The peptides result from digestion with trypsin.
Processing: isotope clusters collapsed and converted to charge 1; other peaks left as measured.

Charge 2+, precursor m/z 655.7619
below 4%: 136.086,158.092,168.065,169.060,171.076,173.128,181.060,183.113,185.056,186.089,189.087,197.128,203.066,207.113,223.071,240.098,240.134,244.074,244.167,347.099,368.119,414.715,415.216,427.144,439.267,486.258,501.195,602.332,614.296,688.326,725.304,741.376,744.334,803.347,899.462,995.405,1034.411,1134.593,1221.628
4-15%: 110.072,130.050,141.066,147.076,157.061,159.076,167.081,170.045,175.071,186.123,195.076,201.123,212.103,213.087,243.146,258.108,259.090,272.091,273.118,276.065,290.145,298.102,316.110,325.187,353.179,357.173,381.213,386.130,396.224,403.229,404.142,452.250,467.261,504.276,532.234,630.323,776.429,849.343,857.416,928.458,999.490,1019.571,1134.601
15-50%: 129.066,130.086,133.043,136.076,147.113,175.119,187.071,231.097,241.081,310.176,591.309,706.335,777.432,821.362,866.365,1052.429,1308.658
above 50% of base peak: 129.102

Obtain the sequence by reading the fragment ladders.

A neutral mass of 1309.509 Da follows from the precursor at m/z 655.7619 with charge 2+.

Reading the y ions from the C-terminus, with water plus a proton (19.018) as the start:
y1 175.119: +156.101 = R
y2 290.145: +115.026 = D
y3 403.229: +113.084 = L/I
y4 504.276: +101.047 = T
y5 591.309: +87.033 = S
y6 706.335: +115.026 = D
y7 866.365: +160.030 = C(+57.02)
y8 995.405: +129.040 = E
y9 1052.429: +57.024 = G
MH+ - last y ion: 258.09 = maybe E + E

The b series goes from the N-terminus, and its starting value is a proton (1.007):
b2 259.090: +258.083 = maybe E + E
b3 316.110: +57.020 = G

These steps get as far as {258.083}GEC[Carbamidomethyl]DSTLDR, leaving the gaps open. Mass does not tell L from I, so L stands for either.

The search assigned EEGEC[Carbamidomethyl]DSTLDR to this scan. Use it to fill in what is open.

Gap 258.083 -> EE (258.085)
Total: 1309.509 Da calculated, 1309.509 Da from the precursor.

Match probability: 99%
Fragment ions:
175.119: y1
591.309: y5
866.365: y7
706.335: y6
241.081: b2-H2O
1052.429: y9
231.097: a2
133.043: immonium C(cam)
290.145: y2
504.276: y4
403.229: y3
298.102: b3-H2O
259.090: b2
273.118: y2-NH3
849.343: y7-NH3
316.110: b3
347.099: int GEC[Carbamidomethyl]
995.405: y8
427.144: b4-H2O
158.092: y1-NH3
688.326: y6-H2O
1034.411: y9-H2O